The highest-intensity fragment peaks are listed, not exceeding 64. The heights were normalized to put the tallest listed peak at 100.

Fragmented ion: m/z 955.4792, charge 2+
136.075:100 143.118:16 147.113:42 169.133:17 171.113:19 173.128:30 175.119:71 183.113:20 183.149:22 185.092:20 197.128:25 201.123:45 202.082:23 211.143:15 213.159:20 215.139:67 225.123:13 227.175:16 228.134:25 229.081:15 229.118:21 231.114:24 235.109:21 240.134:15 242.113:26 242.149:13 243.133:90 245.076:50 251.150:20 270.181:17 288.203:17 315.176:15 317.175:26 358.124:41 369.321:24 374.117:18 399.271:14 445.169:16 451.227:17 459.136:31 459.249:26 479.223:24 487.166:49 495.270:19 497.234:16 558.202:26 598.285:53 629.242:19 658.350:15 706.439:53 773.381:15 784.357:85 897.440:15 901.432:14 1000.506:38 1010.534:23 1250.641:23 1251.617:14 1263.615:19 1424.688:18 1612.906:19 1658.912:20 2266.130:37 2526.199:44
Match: IEVGSDADILIWSNSYK
Probability: 90%
Elemental formula: C86H132N20O29 | Matched intensity: 28% | Cleavages seen: 7 of 16 | Protein match: dihydropyrimidinase (A0A3Q0KI64) | Residues: 419-435 | Protein's organism: Schistosoma mansoni | Precursor neutral mass: 1908.944 Da | Order not fixed by the main ion series: I1-E2, V3-S5, D6-I9, S13-Y16
Fragment annotation: imm. Y = 136.075, b2+ = 243.133, y6+ = 784.357, a2+ = 215.139, y5+ = 598.285, y1+ = 147.113, y8+ = 1010.534, y12+ = 1424.688, y7+ = 897.440, b2-H2O+ = 225.123

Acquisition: Organism(s): Schistosoma mansoni. Sample conditions: material: male head; time: adult, 45 days after mouse infection; sex: male. The protease used was trypsin.